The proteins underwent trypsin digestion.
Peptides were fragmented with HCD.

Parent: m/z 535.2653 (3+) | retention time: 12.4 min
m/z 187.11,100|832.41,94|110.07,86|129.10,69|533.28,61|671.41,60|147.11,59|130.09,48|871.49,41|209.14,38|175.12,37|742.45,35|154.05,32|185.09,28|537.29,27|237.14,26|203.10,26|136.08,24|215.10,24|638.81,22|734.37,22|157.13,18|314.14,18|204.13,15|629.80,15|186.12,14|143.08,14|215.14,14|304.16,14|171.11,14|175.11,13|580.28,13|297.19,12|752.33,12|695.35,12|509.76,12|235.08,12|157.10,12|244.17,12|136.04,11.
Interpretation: DVIEEGQVHQQHGK
How sure: fairly confident, 90%
Mods: none
Formula: C67H106N22O24
Calculated monoisotopic mass: 1602.7750 Da
Share of listed intensity explained: 42%
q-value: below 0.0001
Neutral mass: 1602.774 Da
Stretches of unproven order: D1-V2, G6-V8, H9-H12
Peak assignments:
  147.11 y1
  204.13 y2
  734.37 y6
  509.76 y9 2+
  638.81 y11 2+
  695.35 y12 2+
  215.10 b2
  129.10 y1-H2O
  130.09 y1-NH3
  186.12 y2-H2O
  580.28 y5-NH3
  629.80 y11-H2O 2+
  187.11 a2
  110.07 imm. H